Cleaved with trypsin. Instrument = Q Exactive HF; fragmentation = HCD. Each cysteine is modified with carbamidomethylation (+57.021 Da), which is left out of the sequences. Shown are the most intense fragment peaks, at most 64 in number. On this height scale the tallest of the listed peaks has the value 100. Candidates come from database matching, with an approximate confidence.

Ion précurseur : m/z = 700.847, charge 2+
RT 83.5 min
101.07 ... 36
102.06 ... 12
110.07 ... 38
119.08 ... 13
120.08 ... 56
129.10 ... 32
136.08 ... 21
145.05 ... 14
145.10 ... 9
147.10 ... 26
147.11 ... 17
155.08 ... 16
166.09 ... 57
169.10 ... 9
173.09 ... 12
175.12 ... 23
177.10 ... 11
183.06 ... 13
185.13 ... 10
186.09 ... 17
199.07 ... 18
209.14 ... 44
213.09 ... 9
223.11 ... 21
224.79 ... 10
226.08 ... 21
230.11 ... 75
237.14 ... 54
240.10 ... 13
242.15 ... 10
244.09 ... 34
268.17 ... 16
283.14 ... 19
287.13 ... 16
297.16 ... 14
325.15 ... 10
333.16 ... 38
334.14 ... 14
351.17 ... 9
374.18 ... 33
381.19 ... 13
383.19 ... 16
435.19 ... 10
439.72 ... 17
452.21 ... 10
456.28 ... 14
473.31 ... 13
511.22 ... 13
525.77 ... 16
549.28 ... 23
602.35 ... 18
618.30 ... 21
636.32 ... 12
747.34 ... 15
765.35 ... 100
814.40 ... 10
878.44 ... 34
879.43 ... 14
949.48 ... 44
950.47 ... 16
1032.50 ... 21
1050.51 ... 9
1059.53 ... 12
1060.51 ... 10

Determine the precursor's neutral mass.
1399.679 Da, from (m/z − 1.00728) × 2.

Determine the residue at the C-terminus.
Phenylalanine [F].

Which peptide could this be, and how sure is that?
HVSGPASELATQGF [99%]

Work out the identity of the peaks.
- Q immonium, 101.07
- E immonium, 102.06
- H immonium, 110.07
- F immonium, 120.08
- int(AT-CO), 145.10
- int(GP), 155.08
- y(1), 166.09
- int(PA), 169.10
- int(AT), 173.09
- int(LA), 185.13
- int(QG), 186.09
- a(2), 209.14
- y(2), 223.11
- int(TQ), 230.11
- b(2), 237.14
- int(TQG), 287.13
- y(3)-H2O, 333.16
- y(3)-NH3, 334.14
- y(3), 351.17
- b(8)-H2O++, 374.18
- b(4), 381.19
- b(8)++, 383.19
- y(4)-NH3, 435.19
- b(9)++, 439.72
- y(4), 452.21
- b(11)++, 525.77
- b(6), 549.28
- b(13)++, 618.30
- b(7), 636.32
- b(8)-H2O, 747.34
- b(8), 765.35
- b(9), 878.44
- b(10), 949.48
- b(11)-H2O, 1032.50
- b(11), 1050.51
- y(11)-H2O, 1059.53
- y(11)-NH3, 1060.51

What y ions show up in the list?
y1, y2, y3 and y4.

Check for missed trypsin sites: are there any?
No.